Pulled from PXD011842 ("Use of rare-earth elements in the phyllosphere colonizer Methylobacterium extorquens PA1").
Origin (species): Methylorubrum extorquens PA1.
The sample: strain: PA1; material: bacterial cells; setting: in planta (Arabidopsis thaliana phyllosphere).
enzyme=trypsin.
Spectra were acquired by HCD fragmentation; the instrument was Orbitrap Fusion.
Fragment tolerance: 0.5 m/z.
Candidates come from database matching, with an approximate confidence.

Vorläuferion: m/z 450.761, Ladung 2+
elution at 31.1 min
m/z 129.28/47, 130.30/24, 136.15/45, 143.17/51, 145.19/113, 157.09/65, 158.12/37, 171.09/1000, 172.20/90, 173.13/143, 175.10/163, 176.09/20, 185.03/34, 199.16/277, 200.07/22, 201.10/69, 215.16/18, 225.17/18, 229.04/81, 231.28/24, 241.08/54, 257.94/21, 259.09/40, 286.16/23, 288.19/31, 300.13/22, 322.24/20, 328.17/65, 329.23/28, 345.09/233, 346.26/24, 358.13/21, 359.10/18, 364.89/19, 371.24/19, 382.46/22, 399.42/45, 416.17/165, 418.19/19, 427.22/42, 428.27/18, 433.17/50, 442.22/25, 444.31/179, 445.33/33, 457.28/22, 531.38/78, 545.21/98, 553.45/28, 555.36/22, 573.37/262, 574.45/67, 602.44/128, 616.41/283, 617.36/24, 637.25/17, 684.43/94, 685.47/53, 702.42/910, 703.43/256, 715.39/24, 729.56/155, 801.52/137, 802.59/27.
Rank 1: VVEEVGIR
Estimated confidence: 0.99
Close rivals: none close
Theoretical neutral mass: 899.5076 Da
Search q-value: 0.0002
Precursor neutral mass: 899.507 Da
Ion assignments:
157.09  y1-H2O
171.09  a2
175.10  y1
199.16  b2
288.19  y2
300.13  a3
345.09  y3
427.22  y4-NH3
444.31  y4
445.33  y4 M+1
457.28  b4
555.36  y5-H2O
573.37  y5
574.45  y5 M+1
684.43  y6-H2O
685.47  y6-H2O M+1
702.42  y6
703.43  y6 M+1
801.52  y7
802.59  y7 M+1